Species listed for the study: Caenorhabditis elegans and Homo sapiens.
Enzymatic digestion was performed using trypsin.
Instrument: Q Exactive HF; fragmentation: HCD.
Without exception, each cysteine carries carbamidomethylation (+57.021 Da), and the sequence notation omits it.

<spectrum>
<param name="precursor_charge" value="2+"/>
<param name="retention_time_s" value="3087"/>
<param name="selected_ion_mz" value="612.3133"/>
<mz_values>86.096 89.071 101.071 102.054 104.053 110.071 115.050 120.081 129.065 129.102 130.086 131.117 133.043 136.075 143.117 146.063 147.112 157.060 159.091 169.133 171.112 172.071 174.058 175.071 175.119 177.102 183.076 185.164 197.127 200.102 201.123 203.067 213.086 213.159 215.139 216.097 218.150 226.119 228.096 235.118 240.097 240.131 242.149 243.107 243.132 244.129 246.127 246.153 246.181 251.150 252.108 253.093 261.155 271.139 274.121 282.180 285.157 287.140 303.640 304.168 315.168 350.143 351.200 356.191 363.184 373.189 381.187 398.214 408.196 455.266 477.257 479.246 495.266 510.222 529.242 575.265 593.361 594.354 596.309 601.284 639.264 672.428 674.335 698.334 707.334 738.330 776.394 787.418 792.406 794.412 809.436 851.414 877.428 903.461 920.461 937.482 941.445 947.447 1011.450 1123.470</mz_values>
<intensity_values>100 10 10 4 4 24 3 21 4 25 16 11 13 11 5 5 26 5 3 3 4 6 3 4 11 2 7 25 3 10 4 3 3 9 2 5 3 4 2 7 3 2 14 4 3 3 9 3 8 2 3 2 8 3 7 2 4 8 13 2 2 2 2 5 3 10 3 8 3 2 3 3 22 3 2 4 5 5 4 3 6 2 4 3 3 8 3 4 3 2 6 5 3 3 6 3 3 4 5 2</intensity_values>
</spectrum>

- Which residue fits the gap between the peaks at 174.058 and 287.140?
  With a residue mass of 113.084, leucine or isoleucine (L/I) matches the gap of 113.082.

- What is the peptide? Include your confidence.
  [Acetyl]-MLQNVTPHNK
Match probability: 0.99

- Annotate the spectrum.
  147.112: y1
261.155: y2
398.214: y3
495.266: y4
596.309: y5
937.482: y8
174.058: b1
287.140: b2
529.242: b4
129.102: y1-H2O
130.086: y1-NH3
244.129: y2-NH3
381.187: y3-NH3
477.257: y4-H2O
920.461: y8-NH3
146.063: a1
315.168: internal NVT
356.191: internal LQN
86.096: imm. L/I
101.071: imm. Q
104.053: imm. M
110.071: imm. H

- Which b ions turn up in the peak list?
  b1, b2 and b4.